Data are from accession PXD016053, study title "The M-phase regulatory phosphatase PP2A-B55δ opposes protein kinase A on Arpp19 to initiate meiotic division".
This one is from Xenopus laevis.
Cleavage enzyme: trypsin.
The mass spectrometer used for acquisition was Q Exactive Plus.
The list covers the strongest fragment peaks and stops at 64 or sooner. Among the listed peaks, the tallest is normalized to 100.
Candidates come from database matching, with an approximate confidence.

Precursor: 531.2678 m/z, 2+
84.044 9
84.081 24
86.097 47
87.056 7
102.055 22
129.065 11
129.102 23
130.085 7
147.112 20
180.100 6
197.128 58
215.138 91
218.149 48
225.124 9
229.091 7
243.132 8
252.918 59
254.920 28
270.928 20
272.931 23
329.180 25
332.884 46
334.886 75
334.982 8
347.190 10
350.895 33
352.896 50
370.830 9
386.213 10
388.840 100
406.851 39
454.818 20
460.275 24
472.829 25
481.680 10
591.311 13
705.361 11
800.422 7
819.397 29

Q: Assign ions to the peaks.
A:
* 147.112 = y1
* 218.149 = y2
* 347.190 = y3
* 460.275 = y4
* 591.311 = y5
* 705.361 = y6
* 819.397 = y7
* 243.132 = b2
* 129.102 = y1-H2O
* 130.085 = y1-NH3
* 225.124 = b2-H2O
* 102.055 = a1
* 215.138 = a2
* 329.180 = a3
* 84.044 = Imm-E-H2O
* 84.081 = Imm-K-NH3
* 86.097 = Imm-L/I
* 87.056 = Imm-N

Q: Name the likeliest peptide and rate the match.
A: EINNMIEAK (99%)

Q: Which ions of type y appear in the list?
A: y1, y2, y3, y4, y5, y6 and y7.